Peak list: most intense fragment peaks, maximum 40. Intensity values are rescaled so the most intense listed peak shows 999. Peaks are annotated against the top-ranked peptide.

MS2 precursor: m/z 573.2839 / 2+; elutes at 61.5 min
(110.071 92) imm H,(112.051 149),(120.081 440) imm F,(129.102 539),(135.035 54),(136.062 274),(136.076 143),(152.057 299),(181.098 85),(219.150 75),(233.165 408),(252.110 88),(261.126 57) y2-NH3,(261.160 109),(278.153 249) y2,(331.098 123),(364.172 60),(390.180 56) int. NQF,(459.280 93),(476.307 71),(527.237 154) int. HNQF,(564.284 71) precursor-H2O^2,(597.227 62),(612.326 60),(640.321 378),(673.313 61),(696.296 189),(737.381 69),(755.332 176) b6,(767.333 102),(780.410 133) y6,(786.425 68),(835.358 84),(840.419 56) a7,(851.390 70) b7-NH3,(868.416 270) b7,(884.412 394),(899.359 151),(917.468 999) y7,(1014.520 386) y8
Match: MPHNQFIKM (confidence 99%)
Mods: none
Elemental formula: C51H80N14O12S2
Monoisotopic mass: 1144.5522 Da
Matched intensity: 43%
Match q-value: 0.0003
Protein match: Lysosomal-associated transmembrane protein 5 (LAPTM5, Q13571)
Residues: 179-187
Measured neutral mass: 1144.553 Da
Order taken from the database: N4-F6, K8-M9

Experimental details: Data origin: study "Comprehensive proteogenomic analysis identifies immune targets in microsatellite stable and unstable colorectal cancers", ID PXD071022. Organism of origin: Homo sapiens. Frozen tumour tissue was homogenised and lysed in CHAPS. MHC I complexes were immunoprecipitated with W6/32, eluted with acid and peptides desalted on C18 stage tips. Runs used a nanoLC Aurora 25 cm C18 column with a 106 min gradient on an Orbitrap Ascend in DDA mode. Sample details: material: primary tumor tissue (rectum); clinical group: rectum adenocarcinoma; extract: HLA class I peptides (W6/32 immunoprecipitation). Prep note: protease digestion skipped. Analysis was carried out on Orbitrap Ascend.